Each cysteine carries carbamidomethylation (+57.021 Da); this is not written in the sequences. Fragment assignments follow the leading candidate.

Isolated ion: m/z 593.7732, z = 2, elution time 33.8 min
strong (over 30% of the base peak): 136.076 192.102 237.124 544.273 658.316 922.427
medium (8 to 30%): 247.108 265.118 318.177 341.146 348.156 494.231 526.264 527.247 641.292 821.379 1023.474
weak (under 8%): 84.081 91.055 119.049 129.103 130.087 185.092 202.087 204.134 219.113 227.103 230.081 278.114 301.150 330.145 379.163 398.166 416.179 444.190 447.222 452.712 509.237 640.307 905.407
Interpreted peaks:
204.134: y2 +GK
318.177: y3 +N
447.222: y4 +E
544.273: y5 +P
658.316: y6 +N
821.379: y7 +Y
922.427: y8 +T
1023.474: y9 +T
265.118: b2 +YT
129.103: y1-H2O
130.087: y1-NH3
301.150: y3-NH3
526.264: y5-H2O
527.247: y5-NH3
640.307: y6-H2O
641.292: y6-NH3
905.407: y8-NH3
452.712: y8-H2O(2+)
247.108: b2-H2O
348.156: b3-H2O
237.124: a2
227.103: internal PE
278.114: internal YN
341.146: internal NPE
379.163: internal TYN
398.166: internal PENG
84.081: Imm-K-NH3
136.076: Imm-Y
Sequences that fit: {"YTTYNPENGK": 0.99}
Molecular formula: C52H75N13O19
Explained intensity: 82%
Protein: TonB-dependent receptor (PBR_1563, D8DTX7)
Position in protein: 727-736
Species: Segatella baroniae
Order taken from the database: G9-K10

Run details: The sample under study is from Segatella baroniae B14. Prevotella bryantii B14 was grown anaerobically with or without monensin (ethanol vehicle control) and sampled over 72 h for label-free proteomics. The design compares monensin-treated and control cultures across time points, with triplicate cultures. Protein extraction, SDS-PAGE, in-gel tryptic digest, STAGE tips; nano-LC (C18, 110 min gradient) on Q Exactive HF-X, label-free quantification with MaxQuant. Sample conditions: strain: B14; material: cells; medium: M2-B. The enzyme used for digestion was trypsin. Fragmentation mode: HCD.